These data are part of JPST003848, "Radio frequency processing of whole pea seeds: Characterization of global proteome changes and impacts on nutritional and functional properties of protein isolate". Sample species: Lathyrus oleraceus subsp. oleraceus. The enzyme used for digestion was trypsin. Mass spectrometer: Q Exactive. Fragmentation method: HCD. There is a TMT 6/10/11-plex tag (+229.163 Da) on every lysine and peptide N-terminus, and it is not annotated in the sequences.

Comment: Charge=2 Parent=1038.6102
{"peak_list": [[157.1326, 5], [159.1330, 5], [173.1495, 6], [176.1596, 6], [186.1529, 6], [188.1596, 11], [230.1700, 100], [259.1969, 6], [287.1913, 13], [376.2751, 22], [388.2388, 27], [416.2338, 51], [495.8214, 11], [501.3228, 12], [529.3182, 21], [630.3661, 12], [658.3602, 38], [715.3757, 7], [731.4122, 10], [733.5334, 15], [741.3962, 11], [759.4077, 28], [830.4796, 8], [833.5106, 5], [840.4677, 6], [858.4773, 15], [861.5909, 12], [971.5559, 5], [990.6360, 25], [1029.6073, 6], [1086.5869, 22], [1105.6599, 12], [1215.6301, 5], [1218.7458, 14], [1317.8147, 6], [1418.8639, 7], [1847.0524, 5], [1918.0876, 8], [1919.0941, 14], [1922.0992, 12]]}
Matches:
- GELETVLDEQKK - 99%
Modifications: only the fixed ones
Molecular formula: C83[13C]12H161N18[15N]3O29
Bond coverage: 11 of 11
Organism: Pisum sativum
Precursor neutral mass: 2075.206 Da
Order taken from the database: none
Fragment matches: 376.2751 y1 +K; 733.5334 y2 +K; 861.5909 y3 +Q; 990.6360 y4 +E; 1105.6599 y5 +D; 1218.7458 y6 +L; 1317.8147 y7 +V; 1418.8639 y8 +T; 287.1913 b1 +G; 416.2338 b2 +E; 529.3182 b3 +L; 658.3602 b4 +E; 759.4077 b5 +T; 858.4773 b6 +V; 971.5559 b7 +L; 1086.5869 b8 +D; 1215.6301 b9 +E; 741.3962 b5-H2O; 840.4677 b6-H2O; 259.1969 a1; 388.2388 a2; 501.3228 a3; 630.3661 a4; 731.4122 a5; 830.4796 a6; 1029.6073 precursor-H2O 2+; 230.1700 tag ion